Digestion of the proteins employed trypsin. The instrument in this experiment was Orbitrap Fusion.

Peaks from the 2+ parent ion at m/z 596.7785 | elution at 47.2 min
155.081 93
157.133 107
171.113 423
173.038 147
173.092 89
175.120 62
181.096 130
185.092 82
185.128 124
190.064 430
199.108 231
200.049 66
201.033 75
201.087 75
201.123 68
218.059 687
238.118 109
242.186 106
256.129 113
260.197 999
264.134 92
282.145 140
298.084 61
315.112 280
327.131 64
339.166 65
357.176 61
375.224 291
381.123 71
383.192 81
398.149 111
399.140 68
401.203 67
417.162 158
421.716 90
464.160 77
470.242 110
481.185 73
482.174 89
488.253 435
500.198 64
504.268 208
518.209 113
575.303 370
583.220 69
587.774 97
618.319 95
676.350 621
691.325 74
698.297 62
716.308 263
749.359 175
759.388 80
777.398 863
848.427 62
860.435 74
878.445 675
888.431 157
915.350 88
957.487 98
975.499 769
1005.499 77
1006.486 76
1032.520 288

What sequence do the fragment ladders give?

At charge 2+, a precursor m/z of 596.7785 gives a neutral mass of 1191.542 Da.

The y series goes from the C-terminus, and its starting value is water plus a proton (19.018):
y2 260.197: +241.179 = perhaps K + L/I (order unknown)
y3 375.224: +115.027 = D
y4 504.268: +129.044 = E
y5 575.303: +71.035 = A
y6 676.350: +101.047 = T
y7 777.398: +101.048 = T
y8 878.445: +101.047 = T
y9 975.499: +97.054 = P
y10 1032.520: +57.021 = G
Last y ion to MH+: 160.03 = C(+57.02)

Series: b; read from: N-terminus; start: a proton (1.007):
b2 218.059: +217.052 = perhaps C(+57.02) + G (order unknown)
b3 315.112: +97.053 = P

Combined: C[Carbamidomethyl]GPTTTAED{241.179}. These steps give only the mass of each gap.

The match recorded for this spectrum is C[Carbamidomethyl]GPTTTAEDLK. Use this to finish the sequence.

- LK: calculated 241.179, observed 241.179
Calculated mass 1191.544 Da; observed 1191.542 Da.

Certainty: 0.99
Annotation: y2 (260.197) | y3 (375.224) | y4 (504.268) | y5 (575.303) | y6 (676.350) | y7 (777.398) | y8 (878.445) | y9 (975.499) | y9 2+ (488.253) | y10 (1032.520) | b2 (218.059) | b3 (315.112) | y2-H2O (242.186) | y7-H2O (759.388) | y8-H2O (860.435) | y9-H2O (957.487) | b2-H2O (200.049) | b4-H2O (398.149) | b9-H2O (915.350) | a2 (190.064) | precursor-H2O 2+ (587.774) | internal GP (155.081) | internal PT-CO (171.113) | internal TA (173.092) | internal PT-H2O (181.096) | internal PT (199.108) | internal AE (201.087) | internal GPT-H2O (238.118) | internal GPT (256.129) | internal GPTT (357.176) | internal PTTT (401.203) | internal TAED (417.162)